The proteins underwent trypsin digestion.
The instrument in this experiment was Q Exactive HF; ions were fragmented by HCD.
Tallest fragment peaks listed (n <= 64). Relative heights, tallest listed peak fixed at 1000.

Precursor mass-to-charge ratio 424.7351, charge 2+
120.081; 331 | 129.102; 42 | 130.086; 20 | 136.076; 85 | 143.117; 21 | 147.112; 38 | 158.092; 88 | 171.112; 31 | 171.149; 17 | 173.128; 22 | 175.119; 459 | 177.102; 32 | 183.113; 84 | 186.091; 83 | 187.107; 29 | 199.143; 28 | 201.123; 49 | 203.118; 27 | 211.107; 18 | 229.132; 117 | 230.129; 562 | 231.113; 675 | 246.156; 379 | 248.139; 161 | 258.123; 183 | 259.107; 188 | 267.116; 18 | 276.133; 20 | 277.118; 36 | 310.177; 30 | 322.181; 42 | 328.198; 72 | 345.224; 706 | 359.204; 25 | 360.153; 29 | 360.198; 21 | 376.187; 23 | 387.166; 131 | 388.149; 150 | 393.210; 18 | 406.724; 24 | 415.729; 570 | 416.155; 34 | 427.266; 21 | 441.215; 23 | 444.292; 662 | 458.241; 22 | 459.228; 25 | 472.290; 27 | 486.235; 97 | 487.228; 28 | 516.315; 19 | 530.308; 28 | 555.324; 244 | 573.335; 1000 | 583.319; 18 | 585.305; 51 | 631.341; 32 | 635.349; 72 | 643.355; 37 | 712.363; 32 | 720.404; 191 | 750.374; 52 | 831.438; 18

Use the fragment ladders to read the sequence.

The precursor has m/z 424.7351 and charge 2+, which gives a neutral mass of 847.456 Da.

y ladder, read from the C-terminal end, beginning with water plus a proton (19.018):
y1 175.119: +156.101 = R
y2 246.156: +71.037 = A
y3 345.224: +99.068 = V
y4 444.292: +99.068 = V
y5 573.335: +129.043 = E
y6 720.404: +147.069 = F
From the last y ion up to MH+: 128.06 = Q

The matching sequence is QFEVVAR, which has a calculated mass of 847.455 Da.

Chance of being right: 99%
Labelled peaks: 573.335 is y5 | 345.224 is y3 | 444.292 is y4 | 415.729 is p-H2O^2+ | 175.119 is y1 | 246.156 is y2 | 120.081 is imm. F | 555.324 is y5-H2O | 720.404 is y6 | 259.107 is b2-NH3 | 258.123 is b2-H2O | 248.139 is a2 | 388.149 is b3-NH3 | 387.166 is b3-H2O | 229.132 is y2-NH3 | 486.235 is b4-H2O | 158.092 is y1-NH3 | 328.198 is y3-NH3 | 585.305 is b5-H2O | 277.118 is internal FE | 171.112 is internal VA | 199.143 is internal VV | 376.187 is internal FEV | 143.117 is internal VA-CO | 427.266 is y4-NH3 | 276.133 is b2 | 171.149 is internal VV-CO